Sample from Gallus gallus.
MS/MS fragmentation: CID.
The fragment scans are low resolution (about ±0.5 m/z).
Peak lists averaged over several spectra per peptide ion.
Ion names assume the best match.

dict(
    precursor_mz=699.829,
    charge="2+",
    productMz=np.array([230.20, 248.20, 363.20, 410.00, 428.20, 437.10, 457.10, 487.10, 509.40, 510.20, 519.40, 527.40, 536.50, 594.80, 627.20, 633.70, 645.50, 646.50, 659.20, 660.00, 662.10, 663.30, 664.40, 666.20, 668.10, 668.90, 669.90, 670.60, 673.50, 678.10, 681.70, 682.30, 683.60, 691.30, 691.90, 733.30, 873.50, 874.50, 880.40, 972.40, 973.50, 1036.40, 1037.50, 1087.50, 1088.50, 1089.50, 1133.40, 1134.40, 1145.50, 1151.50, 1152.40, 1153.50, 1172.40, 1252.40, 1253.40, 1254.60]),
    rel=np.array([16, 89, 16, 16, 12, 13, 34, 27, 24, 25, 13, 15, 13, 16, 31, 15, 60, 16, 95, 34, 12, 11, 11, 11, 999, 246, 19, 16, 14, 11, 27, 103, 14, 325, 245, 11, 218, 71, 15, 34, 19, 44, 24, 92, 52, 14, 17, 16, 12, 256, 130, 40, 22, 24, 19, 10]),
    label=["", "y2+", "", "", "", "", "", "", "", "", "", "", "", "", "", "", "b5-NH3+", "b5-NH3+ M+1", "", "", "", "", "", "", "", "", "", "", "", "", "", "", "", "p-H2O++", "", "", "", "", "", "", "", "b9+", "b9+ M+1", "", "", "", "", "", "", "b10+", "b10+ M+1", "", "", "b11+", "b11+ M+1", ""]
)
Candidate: RPC[Carbamidomethyl]FTAM[Oxidation]GVDTK
P(correct): 0.99
Mods: carbamidomethylation on C3 and oxidation on M7
Formula: C58H95N17O19S2
Theoretical neutral mass: 1397.6432 Da
Cleavages seen: 3 of 11
Protein: Albumin (ALB, P19121)
Species: Gallus gallus
Order not shown by the fragments: R1-V9